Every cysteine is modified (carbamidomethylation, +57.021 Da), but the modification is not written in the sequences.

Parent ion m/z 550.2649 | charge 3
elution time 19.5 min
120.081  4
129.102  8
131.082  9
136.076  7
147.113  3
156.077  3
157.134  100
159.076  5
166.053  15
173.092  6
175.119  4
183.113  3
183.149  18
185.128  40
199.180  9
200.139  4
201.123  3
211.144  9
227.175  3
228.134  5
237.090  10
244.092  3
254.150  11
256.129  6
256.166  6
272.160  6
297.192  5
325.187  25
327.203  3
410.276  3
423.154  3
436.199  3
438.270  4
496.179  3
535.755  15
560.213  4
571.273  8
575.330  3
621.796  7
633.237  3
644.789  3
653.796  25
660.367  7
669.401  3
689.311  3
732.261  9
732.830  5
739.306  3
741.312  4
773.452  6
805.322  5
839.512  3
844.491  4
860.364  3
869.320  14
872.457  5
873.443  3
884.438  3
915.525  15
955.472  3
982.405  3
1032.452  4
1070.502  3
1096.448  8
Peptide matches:
  ALSAPINIHGDHADAM[Oxidation] - 99%
PTMs: oxidation on M16
Molecular formula: C69H109N21O24S
Calculated mass: 1647.7675 Da
Error: +3.3 ppm
Share of listed intensity explained: 70%
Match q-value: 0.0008
Organism: Coprothermobacter proteolyticus
Observed mass: 1647.773 Da
Order not shown by the fragments: A1-L2, P5-I6, G10-D11, A13-D14
Matched peaks: 131.082 int. SA-CO, 157.134 a2, 159.076 int. SA, 166.053 y1, 173.092 y2-CH4SO, 183.113 int. LS-H2O, 183.149 int. PI-CO, 185.128 b2, 200.139 int. IN-CO, 201.123 int. LS, 211.144 int. PI, 228.134 int. IN, 237.090 y2, 254.150 b3-H2O, 256.129 int. SAP, 272.160 b3, 325.187 b4-H2O, 423.154 y4, 438.270 int. PINI, 560.213 y5, 575.330 int. PINIH, 621.796 y12-CH4SO²⁺, 644.789 y12-H2O²⁺, 653.796 y12²⁺, 689.311 y13²⁺, 732.261 y7, 732.830 y14²⁺, 805.322 y8-CH4SO, 869.320 y8, 982.405 y9, 1032.452 y10-CH4SO, 1096.448 y10

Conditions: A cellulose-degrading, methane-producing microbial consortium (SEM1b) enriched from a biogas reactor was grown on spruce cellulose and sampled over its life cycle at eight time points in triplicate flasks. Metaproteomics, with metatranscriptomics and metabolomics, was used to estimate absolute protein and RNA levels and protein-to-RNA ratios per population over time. Sample conditions: organism: SEM1b microbial consortium (Ruminiclostridium thermocellum, Coprothermobacter proteolyticus, Methanothermobacter thermautotrophicus and others); material: cells from culture; medium: spruce cellulose medium; time: 38 h. Proteins were proteolysed with trypsin. The instrument was Q Exactive, and the fragmentation method was HCD.